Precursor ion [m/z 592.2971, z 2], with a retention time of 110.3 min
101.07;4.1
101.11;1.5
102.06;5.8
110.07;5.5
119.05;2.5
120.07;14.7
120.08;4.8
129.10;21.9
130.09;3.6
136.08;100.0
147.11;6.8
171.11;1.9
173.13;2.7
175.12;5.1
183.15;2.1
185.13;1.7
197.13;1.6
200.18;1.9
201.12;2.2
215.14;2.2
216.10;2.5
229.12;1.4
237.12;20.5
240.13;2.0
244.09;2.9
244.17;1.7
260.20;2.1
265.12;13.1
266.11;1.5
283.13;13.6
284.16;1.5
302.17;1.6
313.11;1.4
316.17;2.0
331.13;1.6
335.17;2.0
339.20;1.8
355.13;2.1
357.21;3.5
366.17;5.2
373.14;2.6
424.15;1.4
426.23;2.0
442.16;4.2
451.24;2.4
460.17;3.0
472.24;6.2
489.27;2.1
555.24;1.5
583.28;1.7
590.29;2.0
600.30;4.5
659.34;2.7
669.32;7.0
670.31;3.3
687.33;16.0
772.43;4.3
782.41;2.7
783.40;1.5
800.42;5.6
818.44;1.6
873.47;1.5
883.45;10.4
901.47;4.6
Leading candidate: KVEDQSITYT 99%
Chemical formula: C51H82N12O20; Monoisotopic mass: 1182.5768 Da; Error: +2.4 ppm; Measured neutral mass: 1182.580 Da; Peptide ends: one end was not made by the enzyme; Stretches of unproven order: K1-E3
Marked peaks: 101.07 [imm(Q)] | 101.11 [a1] | 102.06 [y1-H2O] | 120.07 [y1] | 136.08 [imm(Y)] | 173.13 [internal-SI-CO] | 197.13 [internal-IT-H2O] | 200.18 [a2] | 201.12 [internal-SI] | 215.14 [internal-IT] | 216.10 [internal-QS] | 229.12 [internal-VE] | 244.09 [internal-DQ] | 265.12 [y2-H2O] | 283.13 [y2] | 284.16 [internal-SIT-H2O] | 302.17 [internal-SIT] | 313.11 [internal-DQS-H2O] | 331.13 [internal-DQS] | 335.17 [b6-H2O++] | 339.20 [b3-H2O] | 355.13 [internal-EDQ-H2O] | 357.21 [b3] | 366.17 [y3-H2O] | 373.14 [internal-EDQ] | 451.24 [b8++] | 460.17 [internal-EDQS] | 472.24 [b4] | 583.28 [b5-NH3] | 600.30 [b5] | 659.34 [a6] | 669.32 [b6-H2O] | 670.31 [b6-NH3] | 687.33 [b6] | 772.43 [a7] | 782.41 [b7-H2O] | 783.40 [b7-NH3] | 800.42 [b7] | 873.47 [a8] | 883.45 [b8-H2O] | 901.47 [b8]

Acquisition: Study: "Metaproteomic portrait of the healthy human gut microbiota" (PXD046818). Sample conditions: organism: human gut metagenome; material: feces; clinical group: healthy. The digesting enzyme was trypsin. The measurements used orbitrap as the mass spectrometer and HCD for fragmentation.